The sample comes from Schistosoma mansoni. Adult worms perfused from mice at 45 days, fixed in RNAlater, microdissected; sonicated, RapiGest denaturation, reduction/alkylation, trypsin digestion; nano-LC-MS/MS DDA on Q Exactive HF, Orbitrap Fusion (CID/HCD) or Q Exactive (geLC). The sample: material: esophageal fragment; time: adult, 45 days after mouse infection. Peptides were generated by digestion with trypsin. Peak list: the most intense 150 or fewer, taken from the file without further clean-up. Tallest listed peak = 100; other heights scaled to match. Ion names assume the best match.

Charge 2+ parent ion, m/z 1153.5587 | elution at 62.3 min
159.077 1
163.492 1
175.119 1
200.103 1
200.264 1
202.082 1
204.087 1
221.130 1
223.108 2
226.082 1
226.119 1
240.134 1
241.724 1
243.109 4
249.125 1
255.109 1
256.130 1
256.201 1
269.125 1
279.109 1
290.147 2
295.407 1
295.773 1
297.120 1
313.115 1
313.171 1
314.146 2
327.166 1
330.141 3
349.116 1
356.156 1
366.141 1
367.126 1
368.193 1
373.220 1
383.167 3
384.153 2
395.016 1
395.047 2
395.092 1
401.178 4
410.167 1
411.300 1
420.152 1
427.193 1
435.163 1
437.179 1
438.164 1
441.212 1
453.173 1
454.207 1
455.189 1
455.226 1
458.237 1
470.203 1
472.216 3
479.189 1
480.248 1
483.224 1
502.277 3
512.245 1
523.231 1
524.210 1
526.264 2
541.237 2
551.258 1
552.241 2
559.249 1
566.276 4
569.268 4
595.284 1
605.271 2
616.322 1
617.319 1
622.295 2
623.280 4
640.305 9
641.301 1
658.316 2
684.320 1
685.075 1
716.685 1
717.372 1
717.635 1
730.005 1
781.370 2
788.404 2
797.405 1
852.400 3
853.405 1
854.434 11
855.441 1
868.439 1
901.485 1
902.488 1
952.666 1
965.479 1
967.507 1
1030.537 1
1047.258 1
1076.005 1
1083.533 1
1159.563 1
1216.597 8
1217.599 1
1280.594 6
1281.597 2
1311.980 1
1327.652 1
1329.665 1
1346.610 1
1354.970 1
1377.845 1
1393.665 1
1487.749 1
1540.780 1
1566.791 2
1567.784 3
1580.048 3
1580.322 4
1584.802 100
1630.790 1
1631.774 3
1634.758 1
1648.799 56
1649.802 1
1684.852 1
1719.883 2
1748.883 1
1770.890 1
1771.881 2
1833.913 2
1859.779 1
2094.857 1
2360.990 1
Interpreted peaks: b2 = 159.077, y1 = 175.119, b3-H2O = 255.109, int. PGT = 256.130, int. NQA = 314.146, int. SNQ = 330.141, b4-H2O = 383.167, b4-NH3 = 384.153, b4 = 401.178, b5-H2O = 454.207, b5-NH3 = 455.189, b5 = 472.216, y4-CH4SO = 502.277, b6-H2O = 541.237, b6 = 559.249, y4 = 566.276, y5-CH4SO = 616.322, b7-H2O = 640.305, b7 = 658.316, y6-CH4SO = 717.372, y6 = 781.370, y7-CH4SO = 788.404, y7 = 852.400, y7 13C = 853.405, y8-CH4SO = 901.485, y8-CH4SO 13C = 902.488, y8 = 965.479, y9-CH4SO = 1030.537, b12 = 1083.533, y11-CH4SO = 1216.597, y11-CH4SO 13C = 1217.599, y11 = 1280.594, y11 13C = 1281.597, y14-CH4SO = 1487.749, y15-CH4SO = 1584.802, y15-H2O = 1630.790, y15-NH3 = 1631.774, y15 = 1648.799, y15 13C = 1649.802
Potential peptides:
#1 ASNQASVPGTIGEELATNPFM[+15.9949]R, probability 0.90
Chemical formula: C97H156N28O35S | Bonds covered: 12 of 21 | Organism: Schistosoma mansoni | Neutral mass: 2305.103 Da | Residues whose order the peaks leave open: A1-S2, N3-Q4, P8-I11, T17-N18, P19-M21